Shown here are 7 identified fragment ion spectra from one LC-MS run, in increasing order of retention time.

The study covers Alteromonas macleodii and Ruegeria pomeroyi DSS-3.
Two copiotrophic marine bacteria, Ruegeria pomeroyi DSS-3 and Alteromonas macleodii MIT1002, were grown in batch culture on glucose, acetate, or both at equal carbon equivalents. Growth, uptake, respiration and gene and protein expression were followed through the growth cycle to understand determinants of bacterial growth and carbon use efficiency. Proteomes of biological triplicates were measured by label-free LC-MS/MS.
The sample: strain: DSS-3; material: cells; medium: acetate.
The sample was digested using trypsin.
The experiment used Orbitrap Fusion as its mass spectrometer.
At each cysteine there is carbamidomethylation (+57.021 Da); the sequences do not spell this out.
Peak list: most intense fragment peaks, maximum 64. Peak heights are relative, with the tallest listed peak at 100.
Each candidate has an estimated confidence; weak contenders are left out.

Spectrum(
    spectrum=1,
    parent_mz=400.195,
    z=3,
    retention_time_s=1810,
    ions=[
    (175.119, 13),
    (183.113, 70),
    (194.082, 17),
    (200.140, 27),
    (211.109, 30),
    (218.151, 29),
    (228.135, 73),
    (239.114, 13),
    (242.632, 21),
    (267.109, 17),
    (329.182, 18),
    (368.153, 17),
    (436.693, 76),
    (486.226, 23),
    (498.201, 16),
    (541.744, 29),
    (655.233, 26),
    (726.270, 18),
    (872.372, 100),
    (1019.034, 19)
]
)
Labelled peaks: [(218.151, "y2 +AK"), (242.632, "y4^2 +HE"), (872.372, "y8"), (436.693, "y8^2"), (486.226, "y9^2 +V"), (228.135, "b2 +VQ"), (329.182, "y3-18"), (541.744, "y10-17^2"), (211.109, "b2-17"), (200.140, "a2"), (239.114, "TH internal"), (267.109, "HE internal")]
Best match: VQVGDDTHEAK
Confidence: 0.90
Mods: none; Molecular formula: C49H79N15O20

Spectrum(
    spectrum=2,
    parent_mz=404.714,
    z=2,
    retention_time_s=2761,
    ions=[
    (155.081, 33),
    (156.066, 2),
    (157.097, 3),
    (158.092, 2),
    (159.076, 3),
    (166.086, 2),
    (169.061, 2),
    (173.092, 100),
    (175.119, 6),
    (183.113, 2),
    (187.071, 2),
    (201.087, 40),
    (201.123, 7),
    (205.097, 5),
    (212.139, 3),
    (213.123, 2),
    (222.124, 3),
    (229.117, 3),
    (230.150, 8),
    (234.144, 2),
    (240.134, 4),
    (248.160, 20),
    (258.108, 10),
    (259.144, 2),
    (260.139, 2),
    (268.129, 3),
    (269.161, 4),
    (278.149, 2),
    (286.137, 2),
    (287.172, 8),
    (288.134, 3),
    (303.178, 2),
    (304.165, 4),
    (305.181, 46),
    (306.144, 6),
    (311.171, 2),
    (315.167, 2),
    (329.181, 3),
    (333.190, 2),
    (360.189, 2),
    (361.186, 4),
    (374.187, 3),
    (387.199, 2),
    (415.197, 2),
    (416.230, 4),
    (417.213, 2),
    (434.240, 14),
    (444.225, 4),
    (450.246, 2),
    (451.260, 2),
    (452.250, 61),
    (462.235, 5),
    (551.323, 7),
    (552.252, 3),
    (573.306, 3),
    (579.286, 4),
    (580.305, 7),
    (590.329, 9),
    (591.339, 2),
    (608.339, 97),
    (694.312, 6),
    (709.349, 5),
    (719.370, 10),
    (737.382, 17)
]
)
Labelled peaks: [(248.160, "y2 +TK"), (305.181, "y3 +G"), (452.250, "y4 +F"), (551.323, "y5 +V"), (608.339, "y6 +G"), (737.382, "y7 +E"), (201.087, "b2 +AE"), (258.108, "b3 +G"), (230.150, "y2-18"), (287.172, "y3-18"), (434.240, "y4-18"), (590.329, "y6-18"), (719.370, "y7-18"), (360.189, "y7-18^2"), (173.092, "a2"), (157.097, "GV internal"), (159.076, "GT internal"), (169.061, "EG-18 internal"), (187.071, "EG internal"), (205.097, "FG internal"), (268.129, "EGV-18 internal"), (286.137, "EGV internal"), (288.134, "FGT-18 internal"), (304.165, "GVF internal"), (306.144, "FGT internal"), (361.186, "GVFG internal")]
Best match: AEGVFGTK
Confidence: 0.99
Mods: none; Molecular formula: C36H57N9O12

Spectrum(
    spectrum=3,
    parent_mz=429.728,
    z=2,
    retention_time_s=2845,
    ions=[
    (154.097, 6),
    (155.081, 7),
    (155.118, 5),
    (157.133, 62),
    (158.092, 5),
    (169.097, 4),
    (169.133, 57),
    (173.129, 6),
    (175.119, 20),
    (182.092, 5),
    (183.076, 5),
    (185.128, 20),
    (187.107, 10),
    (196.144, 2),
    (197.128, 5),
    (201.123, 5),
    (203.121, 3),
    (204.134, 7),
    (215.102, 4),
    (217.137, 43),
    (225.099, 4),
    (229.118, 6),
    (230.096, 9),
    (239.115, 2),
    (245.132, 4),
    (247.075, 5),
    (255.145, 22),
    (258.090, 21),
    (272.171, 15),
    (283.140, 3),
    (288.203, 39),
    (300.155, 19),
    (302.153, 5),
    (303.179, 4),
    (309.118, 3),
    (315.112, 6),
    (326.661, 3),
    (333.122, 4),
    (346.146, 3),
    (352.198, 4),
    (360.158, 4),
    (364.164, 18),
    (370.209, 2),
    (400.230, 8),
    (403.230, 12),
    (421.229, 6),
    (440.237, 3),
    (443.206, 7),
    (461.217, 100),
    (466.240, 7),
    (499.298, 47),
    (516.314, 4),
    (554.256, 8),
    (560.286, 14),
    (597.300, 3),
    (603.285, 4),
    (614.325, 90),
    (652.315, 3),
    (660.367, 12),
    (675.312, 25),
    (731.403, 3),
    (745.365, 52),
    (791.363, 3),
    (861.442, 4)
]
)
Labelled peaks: [(175.119, "y1 +R"), (272.171, "y2 +P"), (400.230, "y3 +Q"), (499.298, "y4 +V"), (614.325, "y5 +D"), (745.365, "y6 +M"), (245.132, "b2 +IM"), (360.158, "b3 +D"), (158.092, "y1-17"), (255.145, "y2-17"), (597.300, "y5-17"), (217.137, "a2"), (346.146, "MDV internal")]
Best match: IMDVQPR
Confidence: 0.99
Mods: none; Molecular formula: C36H63N11O11S
Likely interfering peptide: ALDVPCGK, 2+, precursor 430.22. Ions: b2 185.128, y2 204.134, b3 300.155, y3 364.164, y4 461.217, y5 560.286, y6 675.312

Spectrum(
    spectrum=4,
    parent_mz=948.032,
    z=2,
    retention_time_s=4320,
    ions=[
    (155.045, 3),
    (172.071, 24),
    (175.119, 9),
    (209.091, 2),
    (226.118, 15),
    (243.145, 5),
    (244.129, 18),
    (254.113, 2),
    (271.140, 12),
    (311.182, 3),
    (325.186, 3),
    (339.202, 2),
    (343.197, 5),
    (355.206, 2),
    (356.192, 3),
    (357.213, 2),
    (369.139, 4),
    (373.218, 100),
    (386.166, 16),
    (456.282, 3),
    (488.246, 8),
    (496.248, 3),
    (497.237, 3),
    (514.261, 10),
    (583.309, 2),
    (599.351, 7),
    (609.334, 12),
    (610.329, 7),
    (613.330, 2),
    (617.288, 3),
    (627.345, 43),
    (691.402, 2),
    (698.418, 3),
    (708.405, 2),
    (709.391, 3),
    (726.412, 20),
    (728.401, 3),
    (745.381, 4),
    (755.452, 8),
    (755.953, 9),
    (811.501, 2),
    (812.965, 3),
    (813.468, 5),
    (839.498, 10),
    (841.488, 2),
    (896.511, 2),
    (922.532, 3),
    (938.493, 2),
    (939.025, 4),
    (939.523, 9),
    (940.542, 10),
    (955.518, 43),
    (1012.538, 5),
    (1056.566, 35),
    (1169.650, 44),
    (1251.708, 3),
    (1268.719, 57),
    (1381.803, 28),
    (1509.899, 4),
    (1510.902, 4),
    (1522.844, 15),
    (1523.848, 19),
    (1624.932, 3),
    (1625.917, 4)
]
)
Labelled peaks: [(175.119, "y1 +R"), (373.218, "y3 +PT"), (488.246, "y4 +D"), (617.288, "y5 +E"), (745.381, "y6 +K"), (955.518, "y8 +PI"), (1056.566, "y9 +T"), (1169.650, "y10 +L"), (1268.719, "y11 +V"), (1381.803, "y12 +I"), (691.402, "y12^2"), (1509.899, "y13 +K"), (755.452, "y13^2"), (1624.932, "y14 +D"), (812.965, "y14^2"), (172.071, "b2 +GN"), (271.140, "b3 +V"), (386.166, "b4 +D"), (514.261, "b5 +K"), (627.345, "b6 +I"), (726.412, "b7 +V"), (839.498, "b8 +L"), (940.542, "b9 +T"), (1522.844, "b14"), (355.206, "y3-18"), (356.192, "y3-17"), (938.493, "y8-17"), (155.045, "b2-17"), (254.113, "b3-17"), (369.139, "b4-17"), (496.248, "b5-18"), (497.237, "b5-17"), (609.334, "b6-18"), (708.405, "b7-18"), (709.391, "b7-17"), (922.532, "b9-18"), (243.145, "a3"), (599.351, "a6"), (698.418, "a7"), (811.501, "a8"), (939.025, "precursor-18^2"), (939.523, "precursor-17^2"), (244.129, "DK internal"), (343.197, "VDK internal"), (357.213, "DKI internal"), (456.282, "VDKI internal"), (583.309, "PIKED internal"), (755.953, "y13^2 13C"), (813.468, "y14^2 13C"), (1510.902, "y13 13C"), (1523.848, "b14 13C")]
Best match: GNVDKIVLTPIKEDPTR
Confidence: 0.99
Mods: none; Molecular formula: C83H143N23O27

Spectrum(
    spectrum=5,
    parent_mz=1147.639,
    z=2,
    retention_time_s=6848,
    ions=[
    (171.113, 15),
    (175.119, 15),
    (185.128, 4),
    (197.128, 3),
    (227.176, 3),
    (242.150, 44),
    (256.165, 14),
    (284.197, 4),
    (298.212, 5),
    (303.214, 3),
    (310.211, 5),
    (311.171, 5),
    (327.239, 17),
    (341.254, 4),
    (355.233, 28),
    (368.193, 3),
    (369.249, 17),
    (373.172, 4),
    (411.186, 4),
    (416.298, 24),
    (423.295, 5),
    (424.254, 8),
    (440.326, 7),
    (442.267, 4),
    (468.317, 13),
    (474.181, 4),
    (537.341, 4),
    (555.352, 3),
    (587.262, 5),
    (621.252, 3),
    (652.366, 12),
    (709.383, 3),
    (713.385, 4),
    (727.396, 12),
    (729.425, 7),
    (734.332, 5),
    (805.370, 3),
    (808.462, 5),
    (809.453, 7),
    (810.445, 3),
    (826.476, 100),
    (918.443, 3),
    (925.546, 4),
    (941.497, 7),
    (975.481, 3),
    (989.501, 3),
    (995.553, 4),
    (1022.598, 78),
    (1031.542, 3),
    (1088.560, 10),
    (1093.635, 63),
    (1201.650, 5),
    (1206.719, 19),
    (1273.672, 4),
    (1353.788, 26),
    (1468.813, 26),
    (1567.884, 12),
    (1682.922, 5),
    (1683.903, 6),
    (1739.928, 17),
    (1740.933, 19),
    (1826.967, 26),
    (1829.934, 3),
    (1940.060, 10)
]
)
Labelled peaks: [(175.119, "y1 +R"), (303.214, "y2 +K"), (416.298, "y3 +L"), (729.425, "y6 +PTD"), (925.546, "y8 +VP"), (1022.598, "y9 +P"), (1093.635, "y10 +A"), (1206.719, "y11 +I"), (1353.788, "y12 +F"), (1567.884, "y14 +VD"), (1682.922, "y15 +D"), (1739.928, "y16 +G"), (1826.967, "y17 +S"), (1940.060, "y18 +L"), (171.113, "b2 +VA"), (242.150, "b3 +A"), (355.233, "b4 +L"), (468.317, "b5 +L"), (555.352, "b6 +S"), (727.396, "b8 +GD"), (941.497, "b10 +VD"), (1088.560, "b11 +F"), (1201.650, "b12 +I"), (1468.813, "b15 +APV"), (809.453, "y7-17"), (537.341, "b6-18"), (709.383, "b8-18"), (808.462, "b9-18"), (327.239, "a4"), (440.326, "a5"), (185.128, "AL internal"), (197.128, "PV internal"), (227.176, "LL internal"), (256.165, "AAL internal"), (298.212, "ALL internal"), (369.249, "AALL internal"), (373.172, "LSGD internal"), (411.186, "PPTD internal"), (652.366, "PPTDLK internal"), (1740.933, "y16 13C")]
Best match: VAALLSGDVDFIAPVPPTDLKR
Confidence: 0.99
Mods: none; Molecular formula: C105H172N26O31

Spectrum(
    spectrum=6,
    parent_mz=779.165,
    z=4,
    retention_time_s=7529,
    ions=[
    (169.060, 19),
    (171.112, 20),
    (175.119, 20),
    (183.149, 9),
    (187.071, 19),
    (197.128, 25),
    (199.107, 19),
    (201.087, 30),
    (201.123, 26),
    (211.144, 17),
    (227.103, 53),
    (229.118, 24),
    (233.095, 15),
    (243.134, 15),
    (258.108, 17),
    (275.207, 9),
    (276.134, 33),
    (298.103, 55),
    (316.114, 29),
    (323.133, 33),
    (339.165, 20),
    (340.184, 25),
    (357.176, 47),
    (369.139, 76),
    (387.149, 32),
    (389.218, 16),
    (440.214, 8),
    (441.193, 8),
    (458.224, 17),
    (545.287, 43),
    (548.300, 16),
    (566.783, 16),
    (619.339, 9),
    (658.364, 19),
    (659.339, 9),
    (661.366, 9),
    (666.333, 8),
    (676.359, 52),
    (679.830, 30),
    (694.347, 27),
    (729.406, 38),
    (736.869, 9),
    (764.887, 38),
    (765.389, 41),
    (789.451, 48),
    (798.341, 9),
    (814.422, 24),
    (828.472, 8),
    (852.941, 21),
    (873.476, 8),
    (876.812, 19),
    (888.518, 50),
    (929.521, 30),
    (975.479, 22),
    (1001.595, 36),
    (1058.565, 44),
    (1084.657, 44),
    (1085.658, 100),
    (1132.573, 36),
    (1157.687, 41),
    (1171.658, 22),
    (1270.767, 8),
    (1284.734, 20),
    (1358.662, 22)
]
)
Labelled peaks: [(275.207, "y2 +KK"), (548.300, "y5 +GTD"), (619.339, "y6 +A"), (676.359, "y7 +G"), (789.451, "y8 +L"), (888.518, "y9 +V"), (1001.595, "y10 +L"), (1157.687, "y12 +GV"), (1270.767, "y13 +I"), (876.812, "y25^3"), (187.071, "b2 +EG"), (316.114, "b3 +E"), (387.149, "b4 +A"), (659.339, "y7-17"), (169.060, "b2-18"), (298.103, "b3-18"), (369.139, "b4-18"), (258.108, "GEA internal"), (339.165, "VQE-18 internal"), (340.184, "PEI internal"), (357.176, "VQE internal"), (661.366, "PEIIAH internal")]
Best match: EGEAVPEIIAHVQEDPEIGVLVLGAGTDKK
Confidence: 0.90
Mods: none; Molecular formula: C137H225N35O47

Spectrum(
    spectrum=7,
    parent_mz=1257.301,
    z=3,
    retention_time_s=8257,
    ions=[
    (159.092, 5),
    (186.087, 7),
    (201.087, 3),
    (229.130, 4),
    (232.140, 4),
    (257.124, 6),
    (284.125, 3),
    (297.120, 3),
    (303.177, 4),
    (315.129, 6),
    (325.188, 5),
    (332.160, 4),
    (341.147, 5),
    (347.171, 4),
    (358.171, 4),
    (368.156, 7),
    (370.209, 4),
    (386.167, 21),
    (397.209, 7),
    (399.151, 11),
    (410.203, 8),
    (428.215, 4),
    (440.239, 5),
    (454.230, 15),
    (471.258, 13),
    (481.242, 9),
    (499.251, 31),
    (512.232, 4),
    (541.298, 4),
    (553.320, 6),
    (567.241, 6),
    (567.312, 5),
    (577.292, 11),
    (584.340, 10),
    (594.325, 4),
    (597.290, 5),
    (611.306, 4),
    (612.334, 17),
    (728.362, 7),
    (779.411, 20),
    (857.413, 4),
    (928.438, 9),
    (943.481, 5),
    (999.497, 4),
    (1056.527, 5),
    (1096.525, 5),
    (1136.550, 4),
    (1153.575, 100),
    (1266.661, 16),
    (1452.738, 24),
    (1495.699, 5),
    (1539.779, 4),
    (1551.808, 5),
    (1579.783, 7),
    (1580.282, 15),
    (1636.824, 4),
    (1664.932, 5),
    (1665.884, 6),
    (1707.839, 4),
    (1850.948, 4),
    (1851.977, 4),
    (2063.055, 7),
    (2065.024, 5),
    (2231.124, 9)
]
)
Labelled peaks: [(232.140, "y2 +GR"), (303.177, "y3 +A"), (440.239, "y4 +H"), (553.320, "y5 +L"), (779.411, "y7 +PE"), (999.497, "y9 +GY"), (1056.527, "y10 +G"), (1153.575, "y11 +P"), (577.292, "y11^2"), (1266.661, "y12 +L"), (1452.738, "y13 +W"), (1551.808, "y14 +V"), (1850.948, "y17 +ADL"), (2063.055, "y19 +PD"), (2231.124, "y21 +PA"), (1579.783, "y30^2"), (186.087, "b3 +AGG"), (257.124, "b4 +A"), (386.167, "b5 +E"), (499.251, "b6 +I"), (612.334, "b7 +L"), (943.481, "b10 +PFS"), (1539.779, "b16"), (1636.824, "b17 +P"), (1136.550, "y11-17"), (368.156, "b5-18"), (481.242, "b6-18"), (594.325, "b7-18"), (229.130, "a4"), (358.171, "a5"), (471.258, "a6"), (584.340, "a7"), (201.087, "AE internal"), (284.125, "APD internal"), (315.129, "GGAE internal"), (325.188, "LPGG internal"), (332.160, "PFS internal"), (397.209, "PLAD internal"), (399.151, "PDAD internal"), (512.232, "PDADL internal"), (567.241, "PAPDAD internal"), (597.290, "PLADEA internal"), (611.306, "PDADLV internal"), (159.092, "W immonium"), (1580.282, "y30^2 13C")]
Best match: AGGAEILPFSPLADEAPAPDADLVWLPGGYPELHAGR
Confidence: 0.99
Mods: none; Molecular formula: C173H257N43O52